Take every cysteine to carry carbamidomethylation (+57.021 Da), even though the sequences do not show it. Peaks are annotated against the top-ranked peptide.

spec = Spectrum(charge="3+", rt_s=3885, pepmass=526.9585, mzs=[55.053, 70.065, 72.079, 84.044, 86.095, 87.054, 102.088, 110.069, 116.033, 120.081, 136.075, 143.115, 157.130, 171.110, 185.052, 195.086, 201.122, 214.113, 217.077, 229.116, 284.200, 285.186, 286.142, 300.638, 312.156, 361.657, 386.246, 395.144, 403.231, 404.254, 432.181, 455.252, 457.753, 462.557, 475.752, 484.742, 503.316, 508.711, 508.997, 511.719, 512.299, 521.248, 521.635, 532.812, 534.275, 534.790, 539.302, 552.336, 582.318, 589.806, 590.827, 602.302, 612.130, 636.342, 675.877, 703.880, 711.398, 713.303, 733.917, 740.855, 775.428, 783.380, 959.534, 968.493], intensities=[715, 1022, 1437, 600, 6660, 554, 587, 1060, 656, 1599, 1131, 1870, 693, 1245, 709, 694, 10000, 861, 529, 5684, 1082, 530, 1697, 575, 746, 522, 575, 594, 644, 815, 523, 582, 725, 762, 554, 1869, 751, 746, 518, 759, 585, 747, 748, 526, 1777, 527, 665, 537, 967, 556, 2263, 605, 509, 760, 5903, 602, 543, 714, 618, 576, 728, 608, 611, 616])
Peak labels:
201.122 → a2
86.095 → immonium L/I
675.877 → y14^2+
229.116 → b2
590.827 → y12^2+
484.742 → y10^2+
534.275 → y11^2+
286.142 → b3
72.079 → immonium V
110.069 → immonium H
582.318 → y12-NH3^2+
195.086 → internal-GH
403.231 → b8^2+
968.493 → y10
84.044 → immonium E-H2O
512.299 → b5
475.752 → y10-H2O^2+
Sequence: DIGLIVGHTGIAAGER
How sure: very likely
Next best: -
Mass error: +0.7 ppm | From protein: SAM-dependent methlyltransferase (gcd14, I3R4K7) | Location: 71-86 | Protein's organism: Haloferax mediterranei | Measured neutral mass: 1577.854 Da | Residues the ladder does not order: D1-I2, G7-H8, T9-R16

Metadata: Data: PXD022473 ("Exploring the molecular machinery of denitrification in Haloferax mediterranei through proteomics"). The biological source of the sample is Haloferax mediterranei ATCC 33500. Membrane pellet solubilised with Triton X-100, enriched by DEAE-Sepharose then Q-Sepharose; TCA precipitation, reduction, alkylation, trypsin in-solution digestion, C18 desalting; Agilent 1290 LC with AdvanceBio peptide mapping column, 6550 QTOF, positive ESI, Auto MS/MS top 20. Sample details: strain: R-4 (ATCC 33500); material: membrane fraction (detergent micelles); genotype: wild type; treatment: anaerobic with 50 mM nitrate (denitrifying); time: 6 days anaerobic incubation; medium: 20% salt water with 0.5% yeast extract; extract: Triton X-100 solubilised membrane proteins; method: reversed-phase peptide LC, positive ESI QTOF, Auto MS/MS. Enzyme used for proteolysis: trypsin. Fragmentation method: CID.